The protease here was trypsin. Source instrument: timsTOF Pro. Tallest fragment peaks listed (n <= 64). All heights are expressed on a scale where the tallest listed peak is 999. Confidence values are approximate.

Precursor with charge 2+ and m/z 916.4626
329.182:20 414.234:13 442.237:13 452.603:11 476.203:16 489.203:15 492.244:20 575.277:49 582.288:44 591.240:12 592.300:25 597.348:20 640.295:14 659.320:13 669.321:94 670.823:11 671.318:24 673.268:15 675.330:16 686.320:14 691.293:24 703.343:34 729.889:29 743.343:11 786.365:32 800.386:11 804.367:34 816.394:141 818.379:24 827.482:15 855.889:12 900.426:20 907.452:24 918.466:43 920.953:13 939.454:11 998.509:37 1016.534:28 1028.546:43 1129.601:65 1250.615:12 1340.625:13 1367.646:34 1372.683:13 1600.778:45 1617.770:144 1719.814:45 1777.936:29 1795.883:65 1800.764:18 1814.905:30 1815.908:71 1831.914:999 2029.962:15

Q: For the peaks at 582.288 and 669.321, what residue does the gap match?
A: Observed difference: 87.033. Matching residue: serine (S). Residue mass: 87.032.

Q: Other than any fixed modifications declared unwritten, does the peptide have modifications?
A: None to report.

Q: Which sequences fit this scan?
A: ITTGSDQTLVFSSQGYK - confident

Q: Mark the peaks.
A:
b5-H2O 442.24
b6 575.28
y5 582.29
y6 669.32
b8-H2O 786.37
y15-H2O(2+) 800.39
b8 804.37
y7 816.39
b9-NH3 900.43
prec-H2O(2+) 907.45
b10-H2O 998.51
b10 1016.53
y9 1028.55
y10 1129.60
b12 1250.62
y12 1372.68
y15-NH3 1600.78
y15 1617.77
prec 1831.91

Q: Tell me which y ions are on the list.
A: y5, y6, y7, y9, y10, y12 and y15.

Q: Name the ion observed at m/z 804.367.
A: The ion observed at m/z 804.367 is b8. It represents the first 8 residues (ITTGSDQT), charge 1+.